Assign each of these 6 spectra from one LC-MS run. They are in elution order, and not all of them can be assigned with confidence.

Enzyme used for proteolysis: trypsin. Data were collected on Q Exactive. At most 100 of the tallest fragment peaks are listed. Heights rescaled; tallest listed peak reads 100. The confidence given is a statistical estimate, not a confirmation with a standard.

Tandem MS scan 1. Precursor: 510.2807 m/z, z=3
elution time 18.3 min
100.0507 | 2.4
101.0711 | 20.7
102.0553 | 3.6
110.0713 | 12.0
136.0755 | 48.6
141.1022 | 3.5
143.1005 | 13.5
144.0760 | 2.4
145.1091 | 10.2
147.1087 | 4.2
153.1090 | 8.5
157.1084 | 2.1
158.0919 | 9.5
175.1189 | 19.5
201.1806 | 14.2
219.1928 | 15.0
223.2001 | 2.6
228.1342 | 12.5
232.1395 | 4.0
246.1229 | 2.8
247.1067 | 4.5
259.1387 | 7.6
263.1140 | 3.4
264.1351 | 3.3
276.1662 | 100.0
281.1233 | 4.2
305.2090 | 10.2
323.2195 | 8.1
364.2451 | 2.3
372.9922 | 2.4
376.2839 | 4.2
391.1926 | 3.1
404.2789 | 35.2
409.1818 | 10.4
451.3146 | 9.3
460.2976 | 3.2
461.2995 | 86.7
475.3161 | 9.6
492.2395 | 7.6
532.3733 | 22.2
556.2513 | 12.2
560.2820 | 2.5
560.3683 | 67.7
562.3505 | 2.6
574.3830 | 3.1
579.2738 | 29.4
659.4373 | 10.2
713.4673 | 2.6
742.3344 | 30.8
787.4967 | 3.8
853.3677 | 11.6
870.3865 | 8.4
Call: unassigned

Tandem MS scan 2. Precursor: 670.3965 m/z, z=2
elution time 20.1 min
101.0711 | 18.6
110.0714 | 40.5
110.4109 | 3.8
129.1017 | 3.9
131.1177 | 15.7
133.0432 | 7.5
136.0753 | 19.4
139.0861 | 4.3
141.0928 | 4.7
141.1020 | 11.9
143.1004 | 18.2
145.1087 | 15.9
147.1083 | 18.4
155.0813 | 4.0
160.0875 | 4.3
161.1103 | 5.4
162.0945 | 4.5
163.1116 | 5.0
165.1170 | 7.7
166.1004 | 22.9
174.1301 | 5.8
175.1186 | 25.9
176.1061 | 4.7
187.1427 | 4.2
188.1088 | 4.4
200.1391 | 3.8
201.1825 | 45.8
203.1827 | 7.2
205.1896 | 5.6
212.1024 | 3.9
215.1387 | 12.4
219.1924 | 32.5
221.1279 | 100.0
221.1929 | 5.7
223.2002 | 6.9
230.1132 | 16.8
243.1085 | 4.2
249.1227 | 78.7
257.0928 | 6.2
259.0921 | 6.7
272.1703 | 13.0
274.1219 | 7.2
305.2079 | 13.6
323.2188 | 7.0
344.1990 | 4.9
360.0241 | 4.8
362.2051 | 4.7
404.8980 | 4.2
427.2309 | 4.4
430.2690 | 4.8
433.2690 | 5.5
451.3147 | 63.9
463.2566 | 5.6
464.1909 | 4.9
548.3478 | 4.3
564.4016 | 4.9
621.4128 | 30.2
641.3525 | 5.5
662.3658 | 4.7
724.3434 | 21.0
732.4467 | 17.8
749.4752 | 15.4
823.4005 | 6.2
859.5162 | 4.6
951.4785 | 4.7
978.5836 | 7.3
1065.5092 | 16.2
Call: TFITQQGIK(itraq8) - very strong, 99%
Mods: an iTRAQ 8-plex tag on K9; Calculated monoisotopic mass: 1338.7814 Da; Error: -2.2 ppm; Matched intensity: 39%; Bonds covered: 7 of 8
Peak assignments: [(451.3147, "y1"), (564.4016, "y2"), (621.4128, "y3"), (749.4752, "y4"), (978.5836, "y6"), (249.1227, "b2"), (362.2051, "b3"), (463.2566, "b4"), (732.4467, "y4-17"), (344.1990, "b3-18"), (221.1279, "a2"), (427.2309, "internal QQGI"), (101.0711, "Q immonium")]

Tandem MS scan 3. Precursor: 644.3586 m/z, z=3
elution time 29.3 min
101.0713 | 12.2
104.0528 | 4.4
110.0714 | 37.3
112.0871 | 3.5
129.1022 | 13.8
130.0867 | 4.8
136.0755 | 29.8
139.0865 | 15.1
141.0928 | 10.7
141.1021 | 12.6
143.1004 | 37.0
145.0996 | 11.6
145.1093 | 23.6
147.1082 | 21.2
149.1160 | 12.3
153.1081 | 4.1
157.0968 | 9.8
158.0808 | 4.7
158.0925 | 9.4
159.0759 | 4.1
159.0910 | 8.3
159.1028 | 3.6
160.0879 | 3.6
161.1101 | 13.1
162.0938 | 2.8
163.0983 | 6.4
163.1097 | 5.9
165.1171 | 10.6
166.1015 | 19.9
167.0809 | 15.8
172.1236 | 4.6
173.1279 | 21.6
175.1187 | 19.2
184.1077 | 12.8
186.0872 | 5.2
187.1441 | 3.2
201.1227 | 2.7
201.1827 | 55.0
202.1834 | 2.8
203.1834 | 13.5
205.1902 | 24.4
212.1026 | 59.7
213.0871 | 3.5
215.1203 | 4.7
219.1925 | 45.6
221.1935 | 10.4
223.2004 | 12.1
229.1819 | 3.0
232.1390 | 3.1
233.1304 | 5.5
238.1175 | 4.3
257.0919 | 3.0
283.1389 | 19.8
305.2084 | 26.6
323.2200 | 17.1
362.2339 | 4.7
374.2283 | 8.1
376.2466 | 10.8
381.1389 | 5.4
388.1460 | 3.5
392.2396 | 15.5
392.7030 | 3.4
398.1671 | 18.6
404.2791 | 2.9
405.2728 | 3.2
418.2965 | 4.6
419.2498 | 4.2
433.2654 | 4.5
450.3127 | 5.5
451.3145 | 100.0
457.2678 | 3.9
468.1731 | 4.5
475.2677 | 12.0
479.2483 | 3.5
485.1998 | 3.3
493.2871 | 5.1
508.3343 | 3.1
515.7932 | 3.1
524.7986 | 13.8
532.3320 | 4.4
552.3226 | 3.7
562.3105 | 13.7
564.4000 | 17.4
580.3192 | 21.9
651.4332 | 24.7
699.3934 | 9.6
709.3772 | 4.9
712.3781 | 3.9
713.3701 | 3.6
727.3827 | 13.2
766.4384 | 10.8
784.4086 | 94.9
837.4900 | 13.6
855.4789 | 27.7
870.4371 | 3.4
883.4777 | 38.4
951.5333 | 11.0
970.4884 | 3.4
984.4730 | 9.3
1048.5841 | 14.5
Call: (itraq8)-STSFGVPNAN(deam)SIK(itraq8) - strong, 95%
Mods: an iTRAQ 8-plex tag on the N-terminus, deamidation on N10 and an iTRAQ 8-plex tag on K13; Calculated monoisotopic mass: 1930.0621 Da; Error: -4.2 ppm; Matched intensity: 37%; Bonds covered: 11 of 12
Peak assignments: [(451.3145, "y1"), (564.4000, "y2"), (651.4332, "y3"), (837.4900, "y5"), (419.2498, "y5^2+"), (951.5333, "y6"), (1048.5841, "y7"), (524.7986, "y7^2+"), (392.2396, "b1"), (493.2871, "b2"), (580.3192, "b3"), (727.3827, "b4"), (784.4086, "b5"), (883.4777, "b6"), (515.7932, "y7-18^2+"), (562.3105, "b3-18"), (709.3772, "b4-18"), (552.3226, "a3"), (699.3934, "a4"), (855.4789, "a6"), (283.1389, "internal PNA"), (388.1460, "internal NAN(deam)S"), (305.2084, "whole tag")]

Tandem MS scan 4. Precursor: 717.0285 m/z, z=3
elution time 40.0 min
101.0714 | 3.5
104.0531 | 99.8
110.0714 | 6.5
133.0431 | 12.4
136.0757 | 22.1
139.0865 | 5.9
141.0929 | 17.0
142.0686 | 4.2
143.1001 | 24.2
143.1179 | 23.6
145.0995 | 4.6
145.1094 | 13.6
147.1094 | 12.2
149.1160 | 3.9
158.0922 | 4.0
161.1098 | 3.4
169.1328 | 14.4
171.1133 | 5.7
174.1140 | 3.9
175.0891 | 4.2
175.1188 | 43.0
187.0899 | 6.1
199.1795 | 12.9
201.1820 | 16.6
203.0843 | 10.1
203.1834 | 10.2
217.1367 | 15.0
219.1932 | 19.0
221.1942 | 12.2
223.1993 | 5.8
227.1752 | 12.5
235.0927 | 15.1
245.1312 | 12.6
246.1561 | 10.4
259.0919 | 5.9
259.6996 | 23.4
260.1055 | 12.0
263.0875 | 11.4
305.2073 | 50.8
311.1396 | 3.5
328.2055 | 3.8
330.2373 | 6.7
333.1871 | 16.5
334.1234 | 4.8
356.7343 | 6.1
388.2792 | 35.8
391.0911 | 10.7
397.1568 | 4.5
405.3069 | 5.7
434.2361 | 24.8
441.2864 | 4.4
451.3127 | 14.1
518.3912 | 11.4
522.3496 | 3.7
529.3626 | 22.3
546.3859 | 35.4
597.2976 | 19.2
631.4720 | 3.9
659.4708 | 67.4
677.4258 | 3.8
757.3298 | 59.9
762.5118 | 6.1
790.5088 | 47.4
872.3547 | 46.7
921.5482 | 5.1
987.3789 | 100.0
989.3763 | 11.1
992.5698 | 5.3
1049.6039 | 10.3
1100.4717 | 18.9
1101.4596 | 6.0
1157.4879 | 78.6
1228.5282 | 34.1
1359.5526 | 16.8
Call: K(itraq8)LLMMAGIDDC(cam)YTSAR - strong, 85% or (itraq8)-KLLMMAGIDDC(cam)YTSAR - very weak, 10%
These differ only in where the modification sits.
Mods: an iTRAQ 8-plex tag on K1 and carbamidomethylation on C11; Calculated monoisotopic mass: 2148.0684 Da; Error: -2.2 ppm; Matched intensity: 72%; Bonds covered: 14 of 15
Peak assignments (first sequence): [(175.1188, "y1"), (246.1561, "y2"), (333.1871, "y3"), (434.2361, "y4"), (597.2976, "y5"), (757.3298, "y6"), (872.3547, "y7"), (987.3789, "y8"), (1100.4717, "y9"), (1157.4879, "y10"), (1228.5282, "y11"), (1359.5526, "y12"), (546.3859, "b2"), (659.4708, "b3"), (330.2373, "b3^2+"), (790.5088, "b4"), (921.5482, "b5"), (1049.6039, "b7"), (158.0922, "y1-17"), (529.3626, "b2-17"), (405.3069, "a1"), (518.3912, "a2"), (631.4720, "a3"), (143.1179, "internal GI-28"), (171.1133, "internal GI"), (175.0891, "internal MA-28"), (199.1795, "internal LL-28"), (203.0843, "internal MA"), (217.1367, "internal LM-28"), (227.1752, "internal LL"), (235.0927, "internal MM-28"), (245.1312, "internal LM"), (260.1055, "internal MAG"), (263.0875, "internal MM"), (334.1234, "internal MMA"), (391.0911, "internal DDC(cam)"), (104.0531, "M immonium"), (133.0431, "C(cam) immonium"), (136.0757, "Y immonium")]

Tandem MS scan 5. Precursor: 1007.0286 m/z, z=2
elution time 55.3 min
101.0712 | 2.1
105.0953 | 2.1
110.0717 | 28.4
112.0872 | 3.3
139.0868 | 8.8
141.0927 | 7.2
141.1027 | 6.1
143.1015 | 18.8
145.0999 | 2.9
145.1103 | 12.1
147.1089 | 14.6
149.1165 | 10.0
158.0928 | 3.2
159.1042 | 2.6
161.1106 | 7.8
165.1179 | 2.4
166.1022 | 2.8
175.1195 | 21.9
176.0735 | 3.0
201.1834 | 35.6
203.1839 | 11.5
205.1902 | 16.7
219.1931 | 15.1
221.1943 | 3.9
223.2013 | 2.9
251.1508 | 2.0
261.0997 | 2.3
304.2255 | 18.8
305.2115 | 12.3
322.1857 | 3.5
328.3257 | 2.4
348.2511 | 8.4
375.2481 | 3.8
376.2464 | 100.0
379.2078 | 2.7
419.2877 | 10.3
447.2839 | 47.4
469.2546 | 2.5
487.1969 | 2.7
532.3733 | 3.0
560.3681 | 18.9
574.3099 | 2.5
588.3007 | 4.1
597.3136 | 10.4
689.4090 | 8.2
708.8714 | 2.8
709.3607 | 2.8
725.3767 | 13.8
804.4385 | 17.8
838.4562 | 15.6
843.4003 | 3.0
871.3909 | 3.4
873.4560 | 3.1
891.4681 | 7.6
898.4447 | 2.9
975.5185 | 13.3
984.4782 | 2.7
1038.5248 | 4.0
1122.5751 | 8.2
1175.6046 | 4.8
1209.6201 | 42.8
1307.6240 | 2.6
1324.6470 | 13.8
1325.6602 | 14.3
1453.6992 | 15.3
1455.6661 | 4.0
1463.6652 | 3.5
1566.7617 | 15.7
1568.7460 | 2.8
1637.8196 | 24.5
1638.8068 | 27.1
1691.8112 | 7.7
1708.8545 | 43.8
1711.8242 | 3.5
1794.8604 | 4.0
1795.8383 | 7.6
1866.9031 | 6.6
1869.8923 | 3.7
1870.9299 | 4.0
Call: (itraq8)-AQ(deam)LADSFHLQQFFR - strong, 95%
Mods: an iTRAQ 8-plex tag on the N-terminus and deamidation on Q2; Calculated monoisotopic mass: 2012.0423 Da; Error: +0.2 ppm; Matched intensity: 46%; Bonds covered: 11 of 13
Peak assignments: [(175.1195, "y1"), (322.1857, "y2"), (469.2546, "y3"), (597.3136, "y4"), (725.3767, "y5"), (838.4562, "y6"), (975.5185, "y7"), (1122.5751, "y8"), (1209.6201, "y9"), (1324.6470, "y10"), (1637.8196, "y13"), (376.2464, "b1"), (689.4090, "b4"), (804.4385, "b5"), (891.4681, "b6"), (1038.5248, "b7"), (1175.6046, "b8"), (588.3007, "b8^2+"), (708.8714, "b10^2+"), (158.0928, "y1-17"), (1307.6240, "y10-17"), (873.4560, "b6-18"), (348.2511, "a1"), (251.1508, "internal HL"), (379.2078, "internal HLQ"), (101.0712, "Q immonium"), (110.0717, "H immonium"), (112.0872, "R-17 immonium"), (305.2115, "whole tag"), (1325.6602, "y10 M+1")]

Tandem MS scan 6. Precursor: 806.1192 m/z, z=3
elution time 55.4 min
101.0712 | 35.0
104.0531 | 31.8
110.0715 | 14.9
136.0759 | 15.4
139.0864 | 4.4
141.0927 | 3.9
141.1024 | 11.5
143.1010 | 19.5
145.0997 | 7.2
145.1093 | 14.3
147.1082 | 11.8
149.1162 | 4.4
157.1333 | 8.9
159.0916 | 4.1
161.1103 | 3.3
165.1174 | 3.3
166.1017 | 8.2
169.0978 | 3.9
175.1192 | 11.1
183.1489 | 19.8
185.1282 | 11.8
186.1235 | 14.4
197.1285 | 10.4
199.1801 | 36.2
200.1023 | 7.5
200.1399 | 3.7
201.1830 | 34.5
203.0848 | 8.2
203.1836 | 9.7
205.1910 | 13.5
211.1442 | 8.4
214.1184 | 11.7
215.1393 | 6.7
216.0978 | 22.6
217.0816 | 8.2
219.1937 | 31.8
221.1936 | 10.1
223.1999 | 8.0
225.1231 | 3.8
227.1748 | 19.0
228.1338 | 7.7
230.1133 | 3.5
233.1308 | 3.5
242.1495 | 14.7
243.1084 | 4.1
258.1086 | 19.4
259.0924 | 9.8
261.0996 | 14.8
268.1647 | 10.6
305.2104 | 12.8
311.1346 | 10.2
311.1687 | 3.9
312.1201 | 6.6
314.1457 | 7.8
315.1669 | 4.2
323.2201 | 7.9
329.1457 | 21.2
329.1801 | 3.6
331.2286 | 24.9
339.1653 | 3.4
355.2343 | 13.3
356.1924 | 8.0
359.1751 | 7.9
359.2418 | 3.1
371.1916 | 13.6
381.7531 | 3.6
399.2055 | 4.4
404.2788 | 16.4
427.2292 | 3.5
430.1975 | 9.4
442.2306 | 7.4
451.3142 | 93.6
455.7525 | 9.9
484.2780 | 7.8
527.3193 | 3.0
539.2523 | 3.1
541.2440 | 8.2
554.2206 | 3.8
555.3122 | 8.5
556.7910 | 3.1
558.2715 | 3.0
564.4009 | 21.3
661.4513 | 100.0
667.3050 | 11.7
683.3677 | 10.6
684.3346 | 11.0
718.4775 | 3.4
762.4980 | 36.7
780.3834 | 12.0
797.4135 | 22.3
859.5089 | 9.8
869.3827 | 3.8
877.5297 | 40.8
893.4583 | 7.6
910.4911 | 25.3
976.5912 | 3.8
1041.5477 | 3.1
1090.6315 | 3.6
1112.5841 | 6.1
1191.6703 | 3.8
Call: ILQEAQNLMALTNVDTPLK(itraq8) - very strong, 99%
Mods: an iTRAQ 8-plex tag on K19; Calculated monoisotopic mass: 2415.3350 Da; Error: +0.3 ppm; Matched intensity: 69%; Bonds covered: 17 of 18
Peak assignments: [(451.3142, "y1"), (564.4009, "y2"), (661.4513, "y3"), (331.2286, "y3^2+"), (762.4980, "y4"), (381.7531, "y4^2+"), (877.5297, "y5"), (976.5912, "y6"), (1090.6315, "y7"), (1191.6703, "y8"), (227.1748, "b2"), (355.2343, "b3"), (484.2780, "b4"), (555.3122, "b5"), (683.3677, "b6"), (797.4135, "b7"), (910.4911, "b8"), (1041.5477, "b9"), (1112.5841, "b10"), (859.5089, "y5-18"), (780.3834, "b7-17"), (893.4583, "b8-17"), (199.1801, "a2"), (527.3193, "a5"), (157.1333, "internal AL-28"), (183.1489, "internal PL-28"), (185.1282, "internal AL"), (186.1235, "internal NV-28"), (197.1285, "internal LT-18"), (200.1023, "internal AQ"), (200.1399, "internal NL-28"), (203.0848, "internal MA"), (211.1442, "internal PL"), (214.1184, "internal NV"), (215.1393, "internal LT"), (216.0978, "internal TN"), (217.0816, "internal DT"), (228.1338, "internal NL"), (230.1133, "internal QE-28"), (242.1495, "internal LQ"), (243.1084, "internal QN"), (258.1086, "internal QE"), (311.1346, "internal QEA-18"), (311.1687, "internal LTN-18"), (314.1457, "internal AQN"), (315.1669, "internal TNV"), (329.1457, "internal QEA"), (329.1801, "internal LTN"), (356.1924, "internal QNL"), (359.1751, "internal NLM"), (371.1916, "internal LQE"), (427.2292, "internal AQNL"), (442.2306, "internal LQEA"), (101.0712, "Q immonium"), (104.0531, "M immonium"), (305.2104, "whole tag")]